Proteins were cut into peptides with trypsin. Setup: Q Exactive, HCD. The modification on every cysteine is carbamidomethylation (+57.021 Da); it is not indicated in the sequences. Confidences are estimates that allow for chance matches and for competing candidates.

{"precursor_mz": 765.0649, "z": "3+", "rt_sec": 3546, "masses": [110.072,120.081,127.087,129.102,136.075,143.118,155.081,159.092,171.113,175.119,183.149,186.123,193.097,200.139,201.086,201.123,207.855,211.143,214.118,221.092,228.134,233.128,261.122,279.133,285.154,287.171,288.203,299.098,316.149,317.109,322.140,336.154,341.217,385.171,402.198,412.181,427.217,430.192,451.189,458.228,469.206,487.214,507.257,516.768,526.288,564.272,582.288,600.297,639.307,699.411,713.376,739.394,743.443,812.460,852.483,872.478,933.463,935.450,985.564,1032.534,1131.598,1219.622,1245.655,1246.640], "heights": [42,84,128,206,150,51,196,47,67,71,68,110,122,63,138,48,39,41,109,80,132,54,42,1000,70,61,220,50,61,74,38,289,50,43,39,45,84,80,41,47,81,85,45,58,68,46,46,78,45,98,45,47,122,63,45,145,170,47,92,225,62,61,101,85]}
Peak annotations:
279.133  y2 +PY
336.154  y3 +G
564.272  y5 +DL
935.450  y10
221.092  b2 +GY
322.140  b3 +T
507.257  b5 +GK
933.463  b9
1032.534  b10 +V
516.768  b10^2
1131.598  b11 +V
1245.655  b12 +N
261.122  y2-18
458.228  b9-18^2
193.097  a2
228.134  internal-GIG
285.154  internal-NIG
287.171  internal-TGK
316.149  internal-TDV
317.109  internal-GGSD
341.217  internal-IGIG
427.217  internal-PITD
526.288  internal-PITDV
136.075  immonium Y
Potential peptides:
1. GYTGKPITDVVNIGIGGSDLGPY | very strong
Monoisotopic mass: 2292.1638 Da
Precursor error: +4.0 ppm
Explained intensity: 49%
Neutral mass: 2292.173 Da
Cleavage: one end was not made by the enzyme